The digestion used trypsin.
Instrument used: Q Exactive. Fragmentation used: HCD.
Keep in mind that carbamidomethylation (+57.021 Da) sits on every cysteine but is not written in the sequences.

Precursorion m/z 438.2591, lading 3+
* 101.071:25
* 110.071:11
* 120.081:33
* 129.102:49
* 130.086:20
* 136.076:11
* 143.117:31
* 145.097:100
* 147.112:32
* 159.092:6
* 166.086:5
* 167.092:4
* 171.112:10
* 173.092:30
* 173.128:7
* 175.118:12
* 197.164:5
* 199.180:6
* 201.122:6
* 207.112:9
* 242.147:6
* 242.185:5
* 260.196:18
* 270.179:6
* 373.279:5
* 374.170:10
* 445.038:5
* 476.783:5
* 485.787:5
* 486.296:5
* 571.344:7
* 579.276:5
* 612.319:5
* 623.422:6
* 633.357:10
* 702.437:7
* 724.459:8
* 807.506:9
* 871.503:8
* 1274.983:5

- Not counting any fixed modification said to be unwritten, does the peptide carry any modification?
  Yes, record oxidation on M6.

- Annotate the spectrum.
  147.112 y1, 260.196 y2, 373.279 y3, 623.422 y5, 724.459 y6, 871.503 y7, 485.787 y8++, 173.092 b2, 129.102 y1-H2O, 130.086 y1-NH3, 242.185 y2-H2O, 807.506 y7-CH4SO, 476.783 y8-H2O++, 145.097 a2, 143.117 int. GL-CO, 171.112 int. GL, 242.147 int. AGL, 270.179 int. GLV, 110.071 imm. H

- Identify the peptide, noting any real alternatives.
  TAGLVM(ox)THLILK
Confidence: high

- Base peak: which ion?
  m/z 145.097, ion a2, the first 2 residues (TA), charge 1+, minus CO.